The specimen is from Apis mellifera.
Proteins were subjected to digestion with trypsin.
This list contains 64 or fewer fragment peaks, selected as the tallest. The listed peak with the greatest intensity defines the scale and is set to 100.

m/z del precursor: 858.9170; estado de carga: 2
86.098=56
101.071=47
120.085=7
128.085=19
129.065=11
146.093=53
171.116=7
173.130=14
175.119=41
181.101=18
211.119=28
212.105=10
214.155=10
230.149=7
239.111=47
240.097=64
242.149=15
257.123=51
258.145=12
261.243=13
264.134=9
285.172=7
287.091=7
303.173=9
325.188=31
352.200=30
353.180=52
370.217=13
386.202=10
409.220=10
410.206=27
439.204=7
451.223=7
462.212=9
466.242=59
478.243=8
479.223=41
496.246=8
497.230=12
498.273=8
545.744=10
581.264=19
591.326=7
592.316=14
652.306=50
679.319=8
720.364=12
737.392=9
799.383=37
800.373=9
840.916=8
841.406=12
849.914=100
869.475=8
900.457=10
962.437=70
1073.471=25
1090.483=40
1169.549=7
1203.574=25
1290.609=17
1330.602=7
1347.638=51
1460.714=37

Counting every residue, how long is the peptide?
14 residues.

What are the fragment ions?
[(175.119, "y1"), (303.173, "y2"), (466.242, "y3"), (581.264, "y4"), (652.306, "y5"), (799.383, "y6"), (962.437, "y7"), (1090.483, "y8"), (545.744, "y8²⁺"), (1203.574, "y9"), (1290.609, "y10"), (1347.638, "y11"), (1460.714, "y12"), (257.123, "b2"), (370.217, "b3"), (1073.471, "y8-NH3"), (1330.602, "y11-NH3"), (239.111, "b2-H2O"), (240.097, "b2-NH3"), (352.200, "b3-H2O"), (353.180, "b3-NH3"), (409.220, "b4-H2O"), (410.206, "b4-NH3"), (496.246, "b5-H2O"), (497.230, "b5-NH3"), (737.392, "b7-H2O"), (900.457, "b8-H2O"), (101.071, "a1"), (849.914, "p-H2O²⁺"), (171.116, "int. IG"), (214.155, "int. QI-CO"), (242.149, "int. QI"), (258.145, "int. IGS"), (386.202, "int. QIGS"), (86.098, "immonium L/I"), (800.373, "y6+i")]

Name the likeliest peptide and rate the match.
QQIGSIQYFADYQR
Match probability: 0.99

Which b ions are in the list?
b2 and b3.

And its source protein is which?
4-aminobutyrate aminotransferase, mitochondrial isoform X2 (412177, A0A7M7R9N0), residues 56 to 69.

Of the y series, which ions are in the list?
y1, y2, y3, y4, y5, y6, y7, y8, y9, y10, y11 and y12.

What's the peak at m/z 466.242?
At m/z 466.242 the ion is y3, which denotes the last 3 residues (YQR), charge 1+.